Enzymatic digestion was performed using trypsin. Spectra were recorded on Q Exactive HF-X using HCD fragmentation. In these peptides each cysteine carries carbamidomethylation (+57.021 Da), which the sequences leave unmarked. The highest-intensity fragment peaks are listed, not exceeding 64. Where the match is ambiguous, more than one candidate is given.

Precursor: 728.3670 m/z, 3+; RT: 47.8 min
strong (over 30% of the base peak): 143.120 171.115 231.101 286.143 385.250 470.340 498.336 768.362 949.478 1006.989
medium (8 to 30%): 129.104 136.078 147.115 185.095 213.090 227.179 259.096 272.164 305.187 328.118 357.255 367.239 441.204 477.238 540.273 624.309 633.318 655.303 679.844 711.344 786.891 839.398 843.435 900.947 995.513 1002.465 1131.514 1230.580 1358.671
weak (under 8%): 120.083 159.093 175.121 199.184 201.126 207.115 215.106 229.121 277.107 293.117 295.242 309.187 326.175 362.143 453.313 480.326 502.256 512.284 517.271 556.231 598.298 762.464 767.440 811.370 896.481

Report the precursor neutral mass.
2182.079 Da, found by subtracting 1.00728 from the m/z and multiplying the difference by 3.

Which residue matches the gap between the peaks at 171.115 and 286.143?
The gap comes to 115.028. The residue that fits is aspartate (D), residue mass 115.027.

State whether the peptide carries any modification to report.
None.

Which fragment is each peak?
143.120 a2
171.115 b2
949.478 y18^2
768.362 y8
1006.989 y19^2
286.143 b3
633.318 y18^3
839.398 y9
129.104 y1-H2O
213.090 internal DP
328.118 internal DPD
1131.514 y11
136.078 imm Y
1230.580 y12
441.204 internal DPDI
786.891 y15^2
1002.465 y10
843.435 y16^2
540.273 internal PDIDV
305.187 y3
185.095 internal DP-CO
900.947 y17^2
1358.671 y13
711.344 y7
624.309 y6
477.238 y5
147.115 y1
679.844 y13^2
215.106 internal VD
293.117 internal EY
120.083 imm F
229.121 internal DI
201.126 y2-NH3
326.175 internal PDI

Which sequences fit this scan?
{"AVDPDIDVKVEYAGSFGDSAK": "secure, 99%"}